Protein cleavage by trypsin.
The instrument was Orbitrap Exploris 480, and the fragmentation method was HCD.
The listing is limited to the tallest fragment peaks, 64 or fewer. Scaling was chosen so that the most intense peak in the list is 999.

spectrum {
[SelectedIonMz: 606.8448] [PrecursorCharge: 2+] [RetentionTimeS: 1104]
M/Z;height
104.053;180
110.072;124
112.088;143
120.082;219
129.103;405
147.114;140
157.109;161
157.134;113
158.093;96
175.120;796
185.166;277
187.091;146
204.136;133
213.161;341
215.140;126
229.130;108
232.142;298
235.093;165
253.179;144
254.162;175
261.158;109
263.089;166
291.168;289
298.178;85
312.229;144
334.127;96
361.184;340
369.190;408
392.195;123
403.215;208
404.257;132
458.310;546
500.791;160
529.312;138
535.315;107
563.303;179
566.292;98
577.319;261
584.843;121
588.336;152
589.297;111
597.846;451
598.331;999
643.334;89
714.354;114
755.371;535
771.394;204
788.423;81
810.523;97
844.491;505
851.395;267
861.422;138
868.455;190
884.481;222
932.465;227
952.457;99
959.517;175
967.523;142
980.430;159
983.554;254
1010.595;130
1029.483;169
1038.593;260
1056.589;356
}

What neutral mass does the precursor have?
The m/z less the proton mass (1.00728), all multiplied by 2, is 1211.675 Da.

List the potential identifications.
#1 RPDTGIDLVAR (99%)

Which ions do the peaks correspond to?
{"prec-NH3++": 598.331, "y1": 175.120, "y4": 458.310, "b7": 755.371, "y8": 844.491, "b3": 369.190, "b8": 868.455, "y9": 959.517, "b2": 254.162, "y1-H2O": 157.109, "immonium R-NH3": 112.088, "b9": 967.523, "y2-NH3": 229.130, "y1-NH3": 158.093}
Apparently also in the isolation window: MMAFVRDEGR (2+), giving y2 232.142, b2 263.089, b3 334.127, y3 361.184, b7 851.395, b8 980.430